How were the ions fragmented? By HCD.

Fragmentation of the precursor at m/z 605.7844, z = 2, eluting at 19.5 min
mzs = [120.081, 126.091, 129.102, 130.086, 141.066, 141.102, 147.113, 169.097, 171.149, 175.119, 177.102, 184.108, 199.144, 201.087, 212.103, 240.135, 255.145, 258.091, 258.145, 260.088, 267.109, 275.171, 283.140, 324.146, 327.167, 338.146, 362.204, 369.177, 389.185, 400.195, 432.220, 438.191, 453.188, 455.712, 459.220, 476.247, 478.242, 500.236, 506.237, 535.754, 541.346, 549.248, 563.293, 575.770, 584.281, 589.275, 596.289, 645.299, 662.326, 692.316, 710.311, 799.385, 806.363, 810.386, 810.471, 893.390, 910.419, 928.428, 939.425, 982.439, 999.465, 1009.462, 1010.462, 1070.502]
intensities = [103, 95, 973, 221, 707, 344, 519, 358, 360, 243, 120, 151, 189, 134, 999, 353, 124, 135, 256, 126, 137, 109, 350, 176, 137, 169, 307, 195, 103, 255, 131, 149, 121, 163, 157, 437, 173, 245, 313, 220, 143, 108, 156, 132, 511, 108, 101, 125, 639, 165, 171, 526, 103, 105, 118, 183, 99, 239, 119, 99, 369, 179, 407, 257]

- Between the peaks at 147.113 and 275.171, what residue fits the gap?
  Measured gap 128.058 versus residue mass 128.059: a match to glutamine (Q).

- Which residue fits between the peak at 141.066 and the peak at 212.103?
  The gap amounts to 71.037; the matching residue is alanine (A) at residue mass 71.037.

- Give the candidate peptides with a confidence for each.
  [+43.0058]-PAAEHWNSQK, 99%

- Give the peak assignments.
  212.103 b_2; 129.102 y_1-18; 141.066 b_1; 662.326 y_5; 799.385 y_6; 147.113 y_1; 476.247 y_4; 999.465 y_8; 283.140 b_3; 362.204 y_3; 1070.502 y_9; 258.145 y_2-17; 400.195 y_6^2; 500.236 y_8^2; 928.428 y_7; 130.086 y_1-17; 535.754 y_9^2; 324.146 internal-HW; 338.146 internal-AEH; 455.712 y_7-18^2; 459.220 y_4-17; 184.108 a_2; 438.191 internal-HWN; 267.109 internal-EH; 201.087 internal-AE; 645.299 y_5-17; 255.145 a_3; 453.188 internal-EHW; 275.171 y_2; 910.419 y_7-18; 982.439 y_8-17

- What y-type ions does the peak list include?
  y1, y2, y3, y4, y5, y6, y7, y8 and y9.

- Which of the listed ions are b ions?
  b1, b2 and b3.